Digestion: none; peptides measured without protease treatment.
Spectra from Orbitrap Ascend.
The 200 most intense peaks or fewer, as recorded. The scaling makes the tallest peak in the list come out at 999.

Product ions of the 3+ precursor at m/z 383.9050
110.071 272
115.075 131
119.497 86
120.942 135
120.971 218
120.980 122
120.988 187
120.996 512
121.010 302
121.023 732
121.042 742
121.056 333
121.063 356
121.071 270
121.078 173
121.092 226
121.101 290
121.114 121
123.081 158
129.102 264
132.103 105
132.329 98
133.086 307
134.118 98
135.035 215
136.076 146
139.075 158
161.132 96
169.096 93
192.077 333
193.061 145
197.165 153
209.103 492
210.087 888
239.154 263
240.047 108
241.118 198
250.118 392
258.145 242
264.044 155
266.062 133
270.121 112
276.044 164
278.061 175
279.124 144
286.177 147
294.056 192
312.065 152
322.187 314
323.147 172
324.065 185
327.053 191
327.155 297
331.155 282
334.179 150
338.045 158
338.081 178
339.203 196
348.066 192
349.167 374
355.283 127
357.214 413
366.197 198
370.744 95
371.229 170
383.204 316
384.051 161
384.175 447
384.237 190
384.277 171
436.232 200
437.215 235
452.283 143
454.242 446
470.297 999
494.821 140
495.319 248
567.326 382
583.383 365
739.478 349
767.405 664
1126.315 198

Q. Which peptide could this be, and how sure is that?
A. KEVLLLAHNL
Assignment confidence: confident

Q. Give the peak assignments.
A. 132.103 y1, 454.242 y4, 567.326 y5, 258.145 b2, 357.214 b3, 470.297 b4, 583.383 b5, 436.232 y4-H2O, 437.215 y4-NH3, 241.118 b2-NH3, 121.063 b2-NH3++, 339.203 b3-H2O, 452.283 b4-H2O, 322.187 int. LAH, 323.147 int. AHN, 110.071 imm. H

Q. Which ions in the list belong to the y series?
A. y1, y4 and y5.

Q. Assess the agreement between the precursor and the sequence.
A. The mass error is +1.2 ppm, as the calculated m/z is 383.9045.

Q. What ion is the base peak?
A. m/z 470.297 is assigned as b4, that is, the first 4 residues (KEVL), charge 1+.